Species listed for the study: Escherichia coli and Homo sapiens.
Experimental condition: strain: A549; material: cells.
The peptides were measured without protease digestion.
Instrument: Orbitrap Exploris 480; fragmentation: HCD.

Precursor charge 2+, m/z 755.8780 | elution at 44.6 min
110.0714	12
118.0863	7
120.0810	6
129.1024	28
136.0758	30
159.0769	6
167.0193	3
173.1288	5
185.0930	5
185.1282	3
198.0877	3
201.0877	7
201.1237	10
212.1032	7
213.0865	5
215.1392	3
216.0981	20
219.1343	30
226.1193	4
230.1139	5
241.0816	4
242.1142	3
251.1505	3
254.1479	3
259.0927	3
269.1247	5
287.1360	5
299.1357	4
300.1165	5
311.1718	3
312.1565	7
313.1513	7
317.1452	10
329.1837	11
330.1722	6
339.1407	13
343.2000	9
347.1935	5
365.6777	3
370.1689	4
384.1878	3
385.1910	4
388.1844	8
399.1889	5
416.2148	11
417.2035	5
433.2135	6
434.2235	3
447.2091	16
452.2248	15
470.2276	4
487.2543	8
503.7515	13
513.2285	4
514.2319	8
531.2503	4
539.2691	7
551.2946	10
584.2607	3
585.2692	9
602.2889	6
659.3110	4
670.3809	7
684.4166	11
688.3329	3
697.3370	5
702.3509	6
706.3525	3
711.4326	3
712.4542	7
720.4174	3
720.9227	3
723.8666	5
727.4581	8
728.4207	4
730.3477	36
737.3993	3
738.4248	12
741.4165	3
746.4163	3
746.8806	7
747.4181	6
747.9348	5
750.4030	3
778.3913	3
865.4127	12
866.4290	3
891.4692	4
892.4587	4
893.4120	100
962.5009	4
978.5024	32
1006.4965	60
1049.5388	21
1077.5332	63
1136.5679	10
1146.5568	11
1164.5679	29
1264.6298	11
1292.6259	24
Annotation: 118.0863 -> y1 +V; 219.1343 -> y2 +T; 347.1935 -> y3 +Q; 434.2235 -> y4 +S; 531.2503 -> b5; 602.2889 -> b6 +A; 659.3110 -> b7 +G; 730.3477 -> b8 +A; 365.6777 -> b8^2; 893.4120 -> b9 +Y; 447.2091 -> b9^2; 1006.4965 -> b10 +I; 503.7515 -> b10^2; 1077.5332 -> b11 +A; 539.2691 -> b11^2; 1164.5679 -> b12 +S; 1292.6259 -> b13 +Q; 697.3370 -> b14^2 +T; 201.1237 -> y2-H2O; 329.1837 -> y3-H2O; 416.2148 -> y4-H2O; 487.2543 -> y5-H2O; 962.5009 -> y10-H2O; 1146.5568 -> b12-H2O; 688.3329 -> b14-H2O^2; 702.3509 -> a8; 865.4127 -> a9; 978.5024 -> a10; 1049.5388 -> a11; 1136.5679 -> a12; 1264.6298 -> a13; 746.8806 -> precursor-H2O^2; 159.0769 -> internal-AS; 185.1282 -> internal-IA; 198.0877 -> internal-SQ-H2O; 212.1032 -> internal-QT-H2O; 216.0981 -> internal-SQ; 230.1139 -> internal-QT; 269.1247 -> internal-ASQ-H2O; 287.1360 -> internal-ASQ; 299.1357 -> internal-SQT-H2O; 317.1452 -> internal-SQT; 388.1844 -> internal-ASQT; 136.0758 -> immonium Y
Top candidate: DSRATAGAYIASQTV (confidence 0.99)
Formula: C63H103N19O24 | Calculated mass: 1509.7423 Da | Explained intensity: 67% | Backbone bonds with an ion: 10 of 14 | Taxon: Homo sapiens | Observed mass: 1509.741 Da